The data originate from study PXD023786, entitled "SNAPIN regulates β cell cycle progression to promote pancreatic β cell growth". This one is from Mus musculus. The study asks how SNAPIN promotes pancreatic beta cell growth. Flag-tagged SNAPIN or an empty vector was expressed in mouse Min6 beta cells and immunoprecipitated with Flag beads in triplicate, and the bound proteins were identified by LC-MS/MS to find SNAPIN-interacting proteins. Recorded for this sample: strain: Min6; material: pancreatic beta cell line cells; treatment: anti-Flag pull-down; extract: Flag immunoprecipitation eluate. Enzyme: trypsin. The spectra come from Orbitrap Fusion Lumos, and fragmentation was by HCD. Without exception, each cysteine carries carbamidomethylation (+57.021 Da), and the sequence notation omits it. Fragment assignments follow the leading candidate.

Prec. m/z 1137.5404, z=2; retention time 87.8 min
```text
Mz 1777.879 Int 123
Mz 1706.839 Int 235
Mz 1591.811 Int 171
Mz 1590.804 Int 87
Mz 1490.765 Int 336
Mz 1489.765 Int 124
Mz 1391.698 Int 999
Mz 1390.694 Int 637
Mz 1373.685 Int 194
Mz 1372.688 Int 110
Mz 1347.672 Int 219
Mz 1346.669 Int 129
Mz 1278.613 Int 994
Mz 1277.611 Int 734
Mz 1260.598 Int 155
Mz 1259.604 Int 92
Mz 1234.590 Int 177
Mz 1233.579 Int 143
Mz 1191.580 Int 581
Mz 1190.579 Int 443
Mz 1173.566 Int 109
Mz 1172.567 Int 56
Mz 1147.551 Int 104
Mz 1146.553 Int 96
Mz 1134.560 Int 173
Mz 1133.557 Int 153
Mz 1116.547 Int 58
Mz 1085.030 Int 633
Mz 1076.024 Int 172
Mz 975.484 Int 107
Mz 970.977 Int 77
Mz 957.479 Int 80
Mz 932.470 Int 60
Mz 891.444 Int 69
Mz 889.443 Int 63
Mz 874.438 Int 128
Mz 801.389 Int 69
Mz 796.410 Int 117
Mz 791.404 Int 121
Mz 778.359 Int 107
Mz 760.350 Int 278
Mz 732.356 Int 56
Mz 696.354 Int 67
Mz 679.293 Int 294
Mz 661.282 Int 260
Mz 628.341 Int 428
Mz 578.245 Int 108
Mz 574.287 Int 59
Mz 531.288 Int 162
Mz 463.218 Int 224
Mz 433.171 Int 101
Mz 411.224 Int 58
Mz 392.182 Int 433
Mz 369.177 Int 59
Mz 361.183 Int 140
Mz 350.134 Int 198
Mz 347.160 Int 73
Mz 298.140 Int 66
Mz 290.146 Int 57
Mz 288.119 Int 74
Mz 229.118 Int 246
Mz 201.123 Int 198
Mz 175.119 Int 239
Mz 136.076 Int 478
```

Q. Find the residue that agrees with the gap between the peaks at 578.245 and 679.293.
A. The gap is 101.048, which matches threonine (T), residue mass 101.048.

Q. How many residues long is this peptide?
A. 21 residues.

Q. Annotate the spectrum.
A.
imm Y: 136.076
y1: 175.119
a2: 201.123
b2: 229.118
int AN[Deamidated]T: 288.119
y2: 290.146
int YAN[Deamidated]: 350.134
y3: 361.183
b3: 392.182
b4: 463.218
b5: 578.245
b6-H2O: 661.282
b6: 679.293
b7-H2O: 760.350
b7: 778.359
b8: 891.444

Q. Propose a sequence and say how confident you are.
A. DLYAN[Deamidated]TVLSGGTTMYPDIADR [highly likely, 90%]